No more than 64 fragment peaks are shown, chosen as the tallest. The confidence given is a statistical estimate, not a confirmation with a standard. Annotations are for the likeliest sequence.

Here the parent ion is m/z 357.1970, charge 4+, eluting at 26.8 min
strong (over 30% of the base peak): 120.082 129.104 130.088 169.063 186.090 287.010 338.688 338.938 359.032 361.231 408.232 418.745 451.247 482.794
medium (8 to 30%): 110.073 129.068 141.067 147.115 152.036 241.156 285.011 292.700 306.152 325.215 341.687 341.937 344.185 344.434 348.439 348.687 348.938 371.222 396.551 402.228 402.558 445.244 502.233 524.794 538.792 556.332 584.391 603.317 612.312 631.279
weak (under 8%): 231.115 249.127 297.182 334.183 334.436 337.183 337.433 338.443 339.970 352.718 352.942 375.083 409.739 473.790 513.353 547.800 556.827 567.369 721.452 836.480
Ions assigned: y1-H2O = 129.104 | y6++ = 361.231 | immonium F = 120.082 | b2-NH3 = 169.063 | b2 = 186.090 | y7++ = 418.745 | y8++ = 482.794 | y1-NH3 = 130.088 | y1 = 147.115 | y9+++ = 371.222 | immonium H = 110.073 | y5 = 584.391 | y9++ = 556.332 | y5++ = 292.700 | y6+++ = 241.156 | y6 = 721.452 | y4 = 513.353 | y8-H2O++ = 473.790 | y7 = 836.480 | y6-NH3++ = 352.718 | y5-NH3 = 567.369 | y7-H2O++ = 409.739 | precursor-NH3++++ = 352.942
Interpretation: GQEFKDHARPLK (99%)
Modified residues: none
Calculated mass: 1424.7524 Da
Organism: Homo sapiens
Observed mass: 1424.759 Da
Residues the ladder does not order: G1-Q2, R9-L11

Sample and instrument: Organism: Homo sapiens. Proteins were cut into peptides with trypsin. Fragmentation method: HCD.